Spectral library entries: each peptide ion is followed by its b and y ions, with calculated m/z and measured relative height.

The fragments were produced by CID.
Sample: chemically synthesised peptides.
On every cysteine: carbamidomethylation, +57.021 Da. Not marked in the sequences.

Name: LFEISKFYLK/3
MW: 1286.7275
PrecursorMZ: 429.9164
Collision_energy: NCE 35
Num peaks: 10
261.160 10 b2
390.202 1 b3
393.231 2 y6^2
423.260 2 y3
449.773 5 y7^2
514.776 90 b8^2
570.329 3 y4
571.318 1 b9^2
587.829 100 y9^2
785.456 2 y6

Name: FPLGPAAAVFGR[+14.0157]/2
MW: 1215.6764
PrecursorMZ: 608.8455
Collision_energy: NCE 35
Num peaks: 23
245.128 14 b2
246.156 3 y2
358.213 11 b3
393.224 10 y3
401.732 12 y8^2
415.234 26 b4
430.243 4 y9^2
492.293 17 y4
512.287 2 b5
535.311 67 y11^2
563.330 27 y5
583.324 6 b6
634.367 17 y6
654.361 8 b7
705.404 4 y7
725.398 4 b8
802.457 95 y8
824.466 4 b9
859.478 100 y9
971.535 2 b10
972.562 45 y10
1028.556 1 b11
1069.615 1 y11

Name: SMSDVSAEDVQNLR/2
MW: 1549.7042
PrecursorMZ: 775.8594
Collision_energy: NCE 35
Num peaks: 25
288.203 7 y2
402.246 21 y3
421.139 7 b4
472.743 2 y8^2
516.259 9 y9^2
520.207 21 b5
530.305 40 y4
607.239 12 b6
629.373 19 y5
666.823 21 y12^2
678.276 9 b7
732.343 9 y13^2
744.400 49 y6
807.319 9 b8
873.442 42 y7
922.346 7 b9
944.480 35 y8
1021.414 23 b10
1031.512 100 y9
1130.580 9 y10
1149.473 14 b11
1245.607 5 y11
1263.516 7 b12
1332.639 7 y12
1376.600 14 b13

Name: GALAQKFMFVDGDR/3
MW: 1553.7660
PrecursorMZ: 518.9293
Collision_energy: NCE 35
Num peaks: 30
175.119 2 y1
242.150 10 b3
281.135 16 y5^2
285.174 3 b6^2
313.187 11 b4
347.167 22 y3
354.669 30 y6^2
358.708 6 b7^2
420.189 8 y7^2
424.228 30 b8^2
441.246 19 b5
462.194 100 y4
493.724 6 y8^2
497.763 45 b9^2
547.297 53 b10^2
557.771 14 y9^2
561.263 44 y5
569.341 11 b6
604.810 34 b11^2
621.800 43 y10^2
633.321 3 b12^2
657.319 83 y11^2
690.834 3 b13^2
708.331 33 y6
713.861 14 y12^2
716.409 9 b7
749.380 2 y13^2
839.372 4 y7
847.449 17 b8
994.518 12 b9

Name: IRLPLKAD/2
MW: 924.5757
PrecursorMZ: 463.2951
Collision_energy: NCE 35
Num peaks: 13
134.045 2 y1
205.082 15 y2
270.192 6 b2
333.177 8 y3
361.258 7 b6^2
383.277 15 b3
396.776 100 b7^2
406.753 2 y7^2
446.261 7 y4
543.314 3 y5
593.413 64 b5
656.398 6 y6
721.508 40 b6

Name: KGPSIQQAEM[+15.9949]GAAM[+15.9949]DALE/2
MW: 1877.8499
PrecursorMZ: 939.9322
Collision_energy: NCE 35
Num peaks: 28
447.209 6 y4
483.293 13 b5
594.244 10 y5
607.795 1 b12^2
611.351 15 b6
643.314 4 b13^2
665.281 12 y6
716.832 9 b14^2
736.318 5 y7
739.410 15 b7
774.345 35 b15^2
793.340 18 y8
809.864 52 b16^2
810.447 46 b8
866.406 100 b17^2
1069.418 11 y10
1086.525 22 b10
1140.455 10 y11
1143.546 5 b11
1214.583 35 b12
1268.513 8 y12
1285.620 23 b13
1396.572 8 y13
1432.656 10 b14
1509.656 1 y14
1547.683 2 b15
1618.720 2 b16
1693.741 2 y16

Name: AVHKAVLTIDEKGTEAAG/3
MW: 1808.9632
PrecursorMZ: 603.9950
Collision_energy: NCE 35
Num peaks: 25
360.232 6 b7^2
410.756 7 b8^2
436.267 1 b4
439.199 7 y9^2
467.298 12 b9^2
495.741 3 y10^2
505.225 3 y6
507.304 3 b5
524.811 6 b10^2
546.264 7 y11^2
589.332 7 b11^2
633.320 3 y7
653.380 7 b12^2
681.891 3 b13^2
719.456 6 b7
732.414 6 b14^2
751.907 1 y15^2
762.363 4 y8
796.936 22 b15^2
820.504 8 b8
832.454 100 b16^2
867.973 6 b17^2
877.390 12 y9
933.588 3 b9
990.474 3 y10

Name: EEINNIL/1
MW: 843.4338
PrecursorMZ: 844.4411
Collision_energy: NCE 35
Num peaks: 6
372.177 2 b3
473.272 3 y4
486.219 4 b4
586.356 4 y5
600.262 15 b5
713.346 100 b6

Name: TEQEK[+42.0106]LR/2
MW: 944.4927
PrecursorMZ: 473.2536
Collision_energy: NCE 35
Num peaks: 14
175.119 10 y1
231.098 37 b2
288.203 17 y2
358.208 40 y5^2
359.156 6 b3
386.198 2 b6^2
422.730 6 y6^2
458.309 22 y3
488.199 6 b4
587.351 37 y4
658.304 6 b5
715.410 100 y5
771.388 9 b6
844.452 1 y6

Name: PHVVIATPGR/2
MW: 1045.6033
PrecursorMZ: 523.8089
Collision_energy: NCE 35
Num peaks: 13
235.119 100 b2
329.193 14 y3
334.187 28 b3
430.241 27 y4
433.256 28 b4
475.283 34 y9^2
501.278 43 y5
546.340 25 b5
614.362 53 y6
617.377 25 b6
713.430 100 y7
718.425 11 b7
812.499 93 y8